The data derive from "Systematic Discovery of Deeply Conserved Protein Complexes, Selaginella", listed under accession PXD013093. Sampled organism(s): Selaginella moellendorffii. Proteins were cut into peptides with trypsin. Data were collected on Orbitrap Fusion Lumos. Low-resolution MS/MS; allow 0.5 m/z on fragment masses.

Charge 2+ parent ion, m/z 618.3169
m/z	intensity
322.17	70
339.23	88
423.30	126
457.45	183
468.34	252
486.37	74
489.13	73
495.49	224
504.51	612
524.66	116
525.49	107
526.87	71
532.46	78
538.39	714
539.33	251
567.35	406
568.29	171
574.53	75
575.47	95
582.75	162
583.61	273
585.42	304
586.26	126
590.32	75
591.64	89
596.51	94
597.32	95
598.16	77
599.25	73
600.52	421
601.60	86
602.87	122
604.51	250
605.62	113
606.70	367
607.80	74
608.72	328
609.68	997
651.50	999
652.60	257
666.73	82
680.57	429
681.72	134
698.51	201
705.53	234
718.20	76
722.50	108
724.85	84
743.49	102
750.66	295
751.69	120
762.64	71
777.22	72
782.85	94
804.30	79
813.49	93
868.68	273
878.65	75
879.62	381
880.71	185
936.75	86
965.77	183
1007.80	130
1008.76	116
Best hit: EVQEVLDTFR
Reliability: near certain
Could also be: none found
Modified residues: none; Molecular formula: C54H86N14O19; Monoisotopic mass: 1234.6194 Da; Mass error: -0.1 ppm; Backbone bonds with an ion: 7 of 9; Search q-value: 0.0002; Measured neutral mass: 1234.619 Da; Order taken from the database: E1-V2, F9-R10
Labelled peaks: {"y2": 322.17, "b3-18": 339.23, "y3": 423.30, "b4-18": 468.34, "b4": 486.37, "y8(2+)": 504.51, "y4": 538.39, "y4 13C": 539.33, "b5": 585.42, "b5 13C": 586.26, "precursor-18(2+)": 609.68, "y5": 651.50, "y5 13C": 652.60, "b6-18": 680.57, "b6-18 13C": 681.72, "b6": 698.51, "y6": 750.66, "y6 13C": 751.69, "b7": 813.49, "y7": 879.62, "y7 13C": 880.71}